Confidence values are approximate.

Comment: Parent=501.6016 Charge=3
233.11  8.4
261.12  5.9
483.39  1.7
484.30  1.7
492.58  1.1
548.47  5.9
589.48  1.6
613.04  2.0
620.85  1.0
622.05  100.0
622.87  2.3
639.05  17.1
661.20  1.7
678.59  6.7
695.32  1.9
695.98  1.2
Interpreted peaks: a2 233.11, b2 261.12, y10++ 548.47, y11-H2O++ 613.04, y11++ 622.05, y12++ 678.59
Possible sequences:
1) FLFSESAADIFKK, probability 0.90
Molecular formula: C72H107N15O20
Precursor error: +0.9 ppm
Share of listed intensity explained: 80%
Backbone bonds with an ion: 3 of 12
Observed mass: 1501.783 Da
Residues whose order the peaks leave open: S4-K13

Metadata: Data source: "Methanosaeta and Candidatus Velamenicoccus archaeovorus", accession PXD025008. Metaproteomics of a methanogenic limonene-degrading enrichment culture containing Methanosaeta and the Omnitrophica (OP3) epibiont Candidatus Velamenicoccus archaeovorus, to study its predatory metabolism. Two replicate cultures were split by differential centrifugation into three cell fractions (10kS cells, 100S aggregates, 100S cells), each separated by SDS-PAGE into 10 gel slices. Experimental condition: run type: fraction series; organism: Methanosaeta and Candidatus Velamenicoccus archaeovorus (enrichment culture); material: cells; medium: methanogenic medium with limonene as carbon source; fraction: gel slice 10. The protease used was trypsin. Fragmentation: CID; instrument: LTQ Orbitrap Velos. MS2 resolution: low (0.5 m/z tolerance).